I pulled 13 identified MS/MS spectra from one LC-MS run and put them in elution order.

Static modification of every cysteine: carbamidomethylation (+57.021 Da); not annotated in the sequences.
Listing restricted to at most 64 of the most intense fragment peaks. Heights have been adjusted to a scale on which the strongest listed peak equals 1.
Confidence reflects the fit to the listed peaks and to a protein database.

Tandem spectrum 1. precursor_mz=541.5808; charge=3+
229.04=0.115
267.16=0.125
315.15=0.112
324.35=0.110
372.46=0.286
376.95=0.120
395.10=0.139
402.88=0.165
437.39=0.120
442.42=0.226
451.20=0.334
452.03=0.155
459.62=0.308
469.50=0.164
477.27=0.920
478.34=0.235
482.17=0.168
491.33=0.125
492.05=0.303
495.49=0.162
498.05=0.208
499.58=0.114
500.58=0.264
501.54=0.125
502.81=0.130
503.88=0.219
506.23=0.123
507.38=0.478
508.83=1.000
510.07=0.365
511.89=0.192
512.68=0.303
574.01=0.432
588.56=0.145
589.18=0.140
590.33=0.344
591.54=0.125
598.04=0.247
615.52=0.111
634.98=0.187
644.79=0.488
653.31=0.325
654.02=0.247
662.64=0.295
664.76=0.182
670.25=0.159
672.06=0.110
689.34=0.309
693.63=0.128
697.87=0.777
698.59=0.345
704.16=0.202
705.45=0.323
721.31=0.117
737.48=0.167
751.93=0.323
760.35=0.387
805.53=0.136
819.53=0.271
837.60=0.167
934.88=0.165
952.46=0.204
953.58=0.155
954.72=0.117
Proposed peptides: {"NNAEHHTNDISSQR": "firm, 99%"}
What each peak is: {"229.04": "b2", "402.88": "b7^2+", "459.62": "b8^2+", "477.27": "y4", "478.34": "y4 isotope", "503.88": "y13^3+", "574.01": "b10^2+", "590.33": "y5", "598.04": "y10^2+", "662.64": "y11^2+", "697.87": "y12^2+", "705.45": "y6", "819.53": "y7"}

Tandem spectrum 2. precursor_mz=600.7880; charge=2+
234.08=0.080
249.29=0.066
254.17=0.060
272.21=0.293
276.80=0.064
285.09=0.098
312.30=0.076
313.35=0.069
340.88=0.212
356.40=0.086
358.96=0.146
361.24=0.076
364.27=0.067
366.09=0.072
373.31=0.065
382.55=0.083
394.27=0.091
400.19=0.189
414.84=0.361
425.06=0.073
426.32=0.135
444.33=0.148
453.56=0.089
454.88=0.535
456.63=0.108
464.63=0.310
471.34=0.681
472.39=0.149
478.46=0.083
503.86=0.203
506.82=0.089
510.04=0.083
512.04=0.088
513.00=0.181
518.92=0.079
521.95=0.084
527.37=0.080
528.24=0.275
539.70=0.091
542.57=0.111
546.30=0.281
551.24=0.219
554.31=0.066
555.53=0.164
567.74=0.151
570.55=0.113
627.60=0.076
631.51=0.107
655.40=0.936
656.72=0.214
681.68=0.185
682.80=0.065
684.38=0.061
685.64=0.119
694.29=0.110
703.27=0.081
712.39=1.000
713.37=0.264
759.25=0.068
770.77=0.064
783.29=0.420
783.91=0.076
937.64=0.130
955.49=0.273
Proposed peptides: {"ASSGDAGPSPQAR": "firm, 99%"}
What each peak is: {"285.09": "b4-H2O", "400.19": "b5-H2O", "471.34": "y4", "472.39": "y4 isotope", "478.46": "y10^2+", "521.95": "y11^2+", "528.24": "b7-H2O", "546.30": "b7", "655.40": "y6", "712.39": "y7", "713.37": "y7 isotope", "783.29": "y8", "955.49": "y10 or b11"}

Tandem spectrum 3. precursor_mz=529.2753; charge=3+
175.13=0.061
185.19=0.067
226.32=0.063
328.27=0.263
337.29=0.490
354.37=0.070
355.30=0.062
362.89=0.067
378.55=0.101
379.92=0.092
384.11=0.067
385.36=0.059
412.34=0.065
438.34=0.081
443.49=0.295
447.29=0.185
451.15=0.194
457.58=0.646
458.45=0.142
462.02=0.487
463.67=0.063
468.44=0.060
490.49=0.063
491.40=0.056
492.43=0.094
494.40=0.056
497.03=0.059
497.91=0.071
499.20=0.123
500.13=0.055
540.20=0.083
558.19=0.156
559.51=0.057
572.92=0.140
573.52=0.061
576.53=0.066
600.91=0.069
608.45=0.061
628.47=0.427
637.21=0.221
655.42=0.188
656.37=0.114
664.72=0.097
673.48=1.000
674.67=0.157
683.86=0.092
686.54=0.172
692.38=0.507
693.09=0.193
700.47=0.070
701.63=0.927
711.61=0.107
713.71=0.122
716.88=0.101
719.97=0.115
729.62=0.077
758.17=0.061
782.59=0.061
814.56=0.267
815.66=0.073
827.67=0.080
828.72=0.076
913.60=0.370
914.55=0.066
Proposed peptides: {"ALEQEDKVPEGKDK": "firm, 99%"}
What each peak is: {"185.19": "b2", "337.29": "y6^2+", "447.29": "y4", "451.15": "y8^2+", "457.58": "b8^2+", "572.92": "y10^2+", "576.53": "y5", "637.21": "y11^2+", "655.42": "y6-H2O", "673.48": "y6", "674.67": "y6 isotope", "686.54": "b6", "701.63": "y12^2+", "711.61": "b13-H2O^2+", "758.17": "y13^2+", "814.56": "b7", "815.66": "b7 isotope", "913.60": "b8", "914.55": "b8 isotope"}

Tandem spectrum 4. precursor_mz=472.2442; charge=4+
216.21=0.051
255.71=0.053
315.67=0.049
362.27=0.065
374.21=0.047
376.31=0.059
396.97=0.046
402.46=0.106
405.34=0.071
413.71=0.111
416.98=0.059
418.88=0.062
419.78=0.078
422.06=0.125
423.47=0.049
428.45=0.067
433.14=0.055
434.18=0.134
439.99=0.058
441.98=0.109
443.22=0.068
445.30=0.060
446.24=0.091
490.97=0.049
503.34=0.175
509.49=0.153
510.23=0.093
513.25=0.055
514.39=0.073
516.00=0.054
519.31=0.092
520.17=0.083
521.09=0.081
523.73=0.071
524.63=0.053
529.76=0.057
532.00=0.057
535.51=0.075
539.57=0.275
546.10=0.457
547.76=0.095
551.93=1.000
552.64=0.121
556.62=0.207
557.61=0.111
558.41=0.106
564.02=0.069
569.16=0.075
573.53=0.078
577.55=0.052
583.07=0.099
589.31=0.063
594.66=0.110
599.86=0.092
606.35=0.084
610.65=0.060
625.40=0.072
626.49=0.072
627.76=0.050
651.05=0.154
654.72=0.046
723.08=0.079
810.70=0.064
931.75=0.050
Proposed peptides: {"SQQQLHSPGLSPSHSPAK": "firm, 98%"}
What each peak is: {"216.21": "b2", "402.46": "y4", "490.97": "y10^2+", "551.93": "y16-H2O^3+", "583.07": "y12^2+"}

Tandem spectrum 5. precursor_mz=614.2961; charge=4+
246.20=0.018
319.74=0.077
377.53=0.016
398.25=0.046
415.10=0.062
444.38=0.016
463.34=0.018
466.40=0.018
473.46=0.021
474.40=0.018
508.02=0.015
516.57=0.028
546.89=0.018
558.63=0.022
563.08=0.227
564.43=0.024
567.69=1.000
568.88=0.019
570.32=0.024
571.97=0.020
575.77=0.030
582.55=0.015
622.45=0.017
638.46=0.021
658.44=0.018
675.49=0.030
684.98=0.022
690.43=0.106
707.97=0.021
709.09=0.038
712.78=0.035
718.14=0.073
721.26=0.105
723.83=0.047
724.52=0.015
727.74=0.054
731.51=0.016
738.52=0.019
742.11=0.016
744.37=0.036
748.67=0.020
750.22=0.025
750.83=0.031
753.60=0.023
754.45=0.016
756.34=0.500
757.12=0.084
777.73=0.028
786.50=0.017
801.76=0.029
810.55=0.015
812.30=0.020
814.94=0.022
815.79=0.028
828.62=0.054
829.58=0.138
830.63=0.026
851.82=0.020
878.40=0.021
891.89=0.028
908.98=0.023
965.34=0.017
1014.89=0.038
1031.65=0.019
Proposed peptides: {"TSPTGEKVTHTGQVYDDGDYRK": "good, 95%"}
What each peak is: {"570.32": "b11^2+", "638.46": "y5", "690.43": "y18^3+", "709.09": "y12^2+", "756.34": "y20^3+", "908.98": "b17^2+"}

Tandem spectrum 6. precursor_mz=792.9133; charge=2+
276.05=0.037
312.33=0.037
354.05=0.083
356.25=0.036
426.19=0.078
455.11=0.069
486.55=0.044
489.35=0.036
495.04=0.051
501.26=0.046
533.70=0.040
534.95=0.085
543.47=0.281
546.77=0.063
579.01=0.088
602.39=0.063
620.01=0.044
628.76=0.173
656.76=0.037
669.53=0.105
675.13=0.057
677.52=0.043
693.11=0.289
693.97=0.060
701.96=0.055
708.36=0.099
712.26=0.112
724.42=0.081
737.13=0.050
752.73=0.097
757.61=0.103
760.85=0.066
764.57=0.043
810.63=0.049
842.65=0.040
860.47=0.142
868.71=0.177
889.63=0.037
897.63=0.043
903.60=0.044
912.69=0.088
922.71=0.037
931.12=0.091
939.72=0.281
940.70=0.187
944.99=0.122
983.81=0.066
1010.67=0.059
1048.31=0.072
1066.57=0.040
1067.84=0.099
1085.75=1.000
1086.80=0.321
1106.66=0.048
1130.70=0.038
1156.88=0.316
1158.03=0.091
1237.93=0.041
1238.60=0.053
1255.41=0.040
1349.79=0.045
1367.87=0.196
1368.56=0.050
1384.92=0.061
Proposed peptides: {"AEEVAPKEELAAEAK": "firm, 99%"}
What each peak is: {"312.33": "b3-H2O", "489.35": "y5", "495.04": "y9^2+", "543.47": "y10^2+", "579.01": "y11^2+", "602.39": "y6", "628.76": "y12^2+", "693.11": "y13^2+", "708.36": "b7-NH3", "757.61": "y14^2+", "842.65": "y8-H2O", "860.47": "y8", "983.81": "b9", "1067.84": "y10-H2O", "1085.75": "y10", "1086.80": "y10 isotope", "1156.88": "y11", "1158.03": "y11 isotope", "1237.93": "y12-H2O", "1349.79": "b13-H2O", "1367.87": "b13", "1384.92": "y13"}

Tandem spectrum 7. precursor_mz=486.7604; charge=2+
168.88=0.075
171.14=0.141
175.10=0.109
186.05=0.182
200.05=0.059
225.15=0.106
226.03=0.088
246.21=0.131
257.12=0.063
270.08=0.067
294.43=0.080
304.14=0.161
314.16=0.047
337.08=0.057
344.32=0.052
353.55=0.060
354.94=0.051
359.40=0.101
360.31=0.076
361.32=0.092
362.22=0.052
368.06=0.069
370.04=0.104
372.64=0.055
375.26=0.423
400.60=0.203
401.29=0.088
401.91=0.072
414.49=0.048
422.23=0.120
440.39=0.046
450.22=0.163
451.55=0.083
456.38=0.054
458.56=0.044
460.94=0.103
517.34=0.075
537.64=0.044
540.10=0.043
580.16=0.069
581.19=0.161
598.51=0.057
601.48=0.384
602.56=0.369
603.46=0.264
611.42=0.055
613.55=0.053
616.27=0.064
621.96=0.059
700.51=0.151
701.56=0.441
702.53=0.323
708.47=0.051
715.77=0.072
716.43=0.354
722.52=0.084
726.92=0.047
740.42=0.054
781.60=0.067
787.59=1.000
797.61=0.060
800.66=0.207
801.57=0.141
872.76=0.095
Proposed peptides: {"GQADLLAER": "firm, 99%"}
What each peak is: {"175.10": "y1", "186.05": "b2", "257.12": "b3", "304.14": "y2", "375.26": "y3", "581.19": "b6-NH3", "598.51": "b6", "601.48": "y5", "716.43": "y6", "787.59": "y7"}

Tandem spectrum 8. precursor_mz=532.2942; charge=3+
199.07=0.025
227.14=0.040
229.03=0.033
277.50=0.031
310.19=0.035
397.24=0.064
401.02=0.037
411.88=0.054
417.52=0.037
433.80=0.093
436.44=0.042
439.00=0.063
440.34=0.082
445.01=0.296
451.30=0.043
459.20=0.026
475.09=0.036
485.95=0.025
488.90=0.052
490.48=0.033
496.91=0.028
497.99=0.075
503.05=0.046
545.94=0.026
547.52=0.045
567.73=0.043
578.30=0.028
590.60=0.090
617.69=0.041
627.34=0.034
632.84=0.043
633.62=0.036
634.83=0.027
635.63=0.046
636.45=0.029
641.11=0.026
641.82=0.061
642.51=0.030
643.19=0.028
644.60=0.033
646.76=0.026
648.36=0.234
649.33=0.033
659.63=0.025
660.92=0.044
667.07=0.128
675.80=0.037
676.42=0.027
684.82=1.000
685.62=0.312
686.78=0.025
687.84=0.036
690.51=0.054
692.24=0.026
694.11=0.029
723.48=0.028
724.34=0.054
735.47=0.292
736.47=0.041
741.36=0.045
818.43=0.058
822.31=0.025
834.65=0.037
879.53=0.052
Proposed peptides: {"ILSTSTIGPEGVHQR": "firm, 99%"}
What each peak is: {"227.14": "b2", "440.34": "y3 or y8^2+", "590.60": "y11^2+", "684.82": "y13^2+", "879.53": "y8"}

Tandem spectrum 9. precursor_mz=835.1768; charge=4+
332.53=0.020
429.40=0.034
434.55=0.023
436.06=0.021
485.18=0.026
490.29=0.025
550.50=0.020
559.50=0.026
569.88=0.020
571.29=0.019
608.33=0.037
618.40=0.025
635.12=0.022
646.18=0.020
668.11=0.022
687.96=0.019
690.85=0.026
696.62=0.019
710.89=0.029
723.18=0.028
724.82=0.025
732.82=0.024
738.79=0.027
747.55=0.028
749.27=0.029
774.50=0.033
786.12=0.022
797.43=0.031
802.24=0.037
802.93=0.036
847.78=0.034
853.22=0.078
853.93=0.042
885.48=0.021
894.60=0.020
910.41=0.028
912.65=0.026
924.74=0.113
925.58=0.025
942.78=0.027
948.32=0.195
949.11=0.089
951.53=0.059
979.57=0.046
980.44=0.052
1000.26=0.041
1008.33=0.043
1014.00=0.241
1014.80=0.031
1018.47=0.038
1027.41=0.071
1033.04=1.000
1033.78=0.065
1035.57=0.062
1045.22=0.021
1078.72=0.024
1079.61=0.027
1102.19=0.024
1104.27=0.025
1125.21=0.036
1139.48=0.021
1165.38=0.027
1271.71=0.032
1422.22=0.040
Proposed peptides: {"NQGPVATEPDKDQGPVGPGPLKDQGPGIQEPSK": "good, 85%"}
What each peak is: {"797.43": "b8", "853.22": "y17^2+", "912.65": "y9", "924.74": "y27^3+", "948.32": "y28^3+", "979.57": "y20^2+", "1014.00": "y30^3+", "1165.38": "y23^2+"}

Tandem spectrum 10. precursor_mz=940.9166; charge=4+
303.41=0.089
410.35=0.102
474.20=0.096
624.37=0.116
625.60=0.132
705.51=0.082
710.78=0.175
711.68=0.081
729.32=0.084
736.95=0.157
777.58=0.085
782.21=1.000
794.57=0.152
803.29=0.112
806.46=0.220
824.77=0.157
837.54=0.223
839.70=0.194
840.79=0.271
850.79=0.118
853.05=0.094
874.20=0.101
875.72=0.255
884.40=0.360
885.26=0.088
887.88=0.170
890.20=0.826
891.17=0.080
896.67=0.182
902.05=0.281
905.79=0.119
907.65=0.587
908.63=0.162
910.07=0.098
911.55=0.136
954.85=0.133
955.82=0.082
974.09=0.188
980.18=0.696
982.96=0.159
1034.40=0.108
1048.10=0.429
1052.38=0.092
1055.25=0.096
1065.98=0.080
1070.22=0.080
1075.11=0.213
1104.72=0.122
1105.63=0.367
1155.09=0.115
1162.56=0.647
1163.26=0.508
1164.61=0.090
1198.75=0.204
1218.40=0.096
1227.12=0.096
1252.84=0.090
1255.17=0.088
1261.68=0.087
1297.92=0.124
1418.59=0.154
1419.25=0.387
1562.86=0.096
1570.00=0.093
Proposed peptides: {"ASAGHTVSITPDDGGADDWETDPDFVNDVSEKEQR": "good, 90%"}
What each peak is: {"624.37": "b7", "782.21": "y13^2+", "806.46": "b9-H2O", "875.72": "y23^3+ or y7", "890.20": "y15^2+", "980.18": "y26^3+", "982.96": "b20-H2O^2+", "1162.56": "y19^2+", "1255.17": "y22^2+", "1418.59": "y25^2+", "1562.86": "y13"}

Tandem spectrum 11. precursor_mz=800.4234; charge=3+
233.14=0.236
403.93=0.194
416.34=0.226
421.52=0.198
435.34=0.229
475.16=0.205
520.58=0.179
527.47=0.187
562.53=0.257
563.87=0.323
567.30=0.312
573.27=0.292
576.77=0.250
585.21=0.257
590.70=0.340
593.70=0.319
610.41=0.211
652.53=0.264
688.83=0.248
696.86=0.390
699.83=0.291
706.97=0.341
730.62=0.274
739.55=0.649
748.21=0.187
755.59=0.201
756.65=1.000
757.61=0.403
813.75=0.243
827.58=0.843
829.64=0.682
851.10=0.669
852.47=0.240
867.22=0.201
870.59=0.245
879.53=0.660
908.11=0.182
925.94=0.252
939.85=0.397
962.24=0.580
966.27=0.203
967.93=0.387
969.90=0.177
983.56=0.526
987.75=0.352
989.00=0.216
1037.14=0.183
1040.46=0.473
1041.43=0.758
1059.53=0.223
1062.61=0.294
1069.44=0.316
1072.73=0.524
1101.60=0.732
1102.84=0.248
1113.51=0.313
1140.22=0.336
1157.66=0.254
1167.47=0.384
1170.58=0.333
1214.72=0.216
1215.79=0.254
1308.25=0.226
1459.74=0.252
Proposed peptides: {"EKPDDPLNYLIGGCAGGLILGAR": "firm, 99%"}
What each peak is: {"416.34": "y4", "567.30": "b5-H2O", "585.21": "b5", "593.70": "b10^2+", "699.83": "y7", "706.97": "b13^2+", "756.65": "y8", "757.61": "y8 isotope", "813.75": "b15-H2O^2+", "827.58": "y9", "851.10": "b16^2+", "870.59": "b17-H2O^2+", "879.53": "b17^2+", "908.11": "y18^2+", "987.75": "y10", "1072.73": "b9", "1101.60": "y12", "1113.51": "b22^2+", "1157.66": "a10", "1214.72": "y13"}

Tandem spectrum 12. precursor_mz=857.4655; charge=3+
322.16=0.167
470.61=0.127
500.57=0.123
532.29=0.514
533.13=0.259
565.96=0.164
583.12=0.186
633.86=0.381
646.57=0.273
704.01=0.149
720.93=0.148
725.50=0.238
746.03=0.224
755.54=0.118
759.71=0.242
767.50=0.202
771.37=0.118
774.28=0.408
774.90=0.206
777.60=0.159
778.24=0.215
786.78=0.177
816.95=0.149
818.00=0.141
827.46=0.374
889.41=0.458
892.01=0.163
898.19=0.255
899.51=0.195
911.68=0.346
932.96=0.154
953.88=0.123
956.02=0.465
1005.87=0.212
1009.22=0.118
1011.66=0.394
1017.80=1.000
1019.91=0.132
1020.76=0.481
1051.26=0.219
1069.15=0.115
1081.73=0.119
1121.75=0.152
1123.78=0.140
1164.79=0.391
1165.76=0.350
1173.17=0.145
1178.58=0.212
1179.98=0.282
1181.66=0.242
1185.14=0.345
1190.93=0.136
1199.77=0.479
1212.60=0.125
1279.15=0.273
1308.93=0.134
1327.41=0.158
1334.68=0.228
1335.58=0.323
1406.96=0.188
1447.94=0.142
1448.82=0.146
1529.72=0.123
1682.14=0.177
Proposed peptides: {"LVKEPSPDSGLLGLFQDQNPLFR": "firm, 99%"}
What each peak is: {"322.16": "y2", "532.29": "y4", "583.12": "y9^2+", "646.57": "y5", "704.01": "b14^2+", "774.28": "y6", "777.60": "b15^2+", "889.41": "y7", "1017.80": "y8", "1019.91": "b19^2+", "1051.26": "y19^2+", "1123.78": "b11", "1164.79": "y9", "1165.76": "y9 isotope", "1179.98": "y21^2+", "1334.68": "y11", "1406.96": "b14", "1447.94": "y12", "1448.82": "y12 isotope"}

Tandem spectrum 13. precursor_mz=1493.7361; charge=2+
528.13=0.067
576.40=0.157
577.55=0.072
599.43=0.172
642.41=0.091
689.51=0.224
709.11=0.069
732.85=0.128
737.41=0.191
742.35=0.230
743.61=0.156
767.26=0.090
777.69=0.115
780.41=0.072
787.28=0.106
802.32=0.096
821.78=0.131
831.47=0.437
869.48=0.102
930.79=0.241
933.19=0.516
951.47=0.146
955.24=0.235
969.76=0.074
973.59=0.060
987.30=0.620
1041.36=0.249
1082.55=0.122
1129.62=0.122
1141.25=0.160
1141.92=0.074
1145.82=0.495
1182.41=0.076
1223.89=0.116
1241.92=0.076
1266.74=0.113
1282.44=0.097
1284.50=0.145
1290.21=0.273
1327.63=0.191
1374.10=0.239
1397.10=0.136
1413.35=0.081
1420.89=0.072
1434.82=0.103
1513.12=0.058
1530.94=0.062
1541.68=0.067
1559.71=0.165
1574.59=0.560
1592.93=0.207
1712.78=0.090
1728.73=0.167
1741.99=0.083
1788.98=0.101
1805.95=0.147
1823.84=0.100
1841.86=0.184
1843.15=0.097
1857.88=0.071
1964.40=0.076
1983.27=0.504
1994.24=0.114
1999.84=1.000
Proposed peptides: {"SYSSSSGSLMPSLESLDLSQVAAISNDLK": "good, 90%"}
What each peak is: {"576.40": "y5", "577.55": "y5 isotope", "599.43": "b6", "689.51": "y6", "743.61": "b8 or y7-NH3", "831.47": "y8", "930.79": "y9", "987.30": "b10", "1145.82": "y11", "1241.92": "y12-NH3", "1266.74": "b13-H2O", "1284.50": "b13", "1728.73": "b17", "1823.84": "b18-H2O", "1841.86": "b18", "1999.84": "y19"}

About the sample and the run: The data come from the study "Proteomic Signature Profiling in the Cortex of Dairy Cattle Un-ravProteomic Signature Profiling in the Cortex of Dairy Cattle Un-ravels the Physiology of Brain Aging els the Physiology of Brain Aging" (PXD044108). organism=Bos taurus. Conditions of this sample: material: brain cortex; health: healthy; treatment: adult (7-12 years). The protein sample was treated with trypsin for digestion. The fragmentation method was CID, and the measurements were made on LTQ Orbitrap. Expect fragment mass errors of up to 0.5 m/z.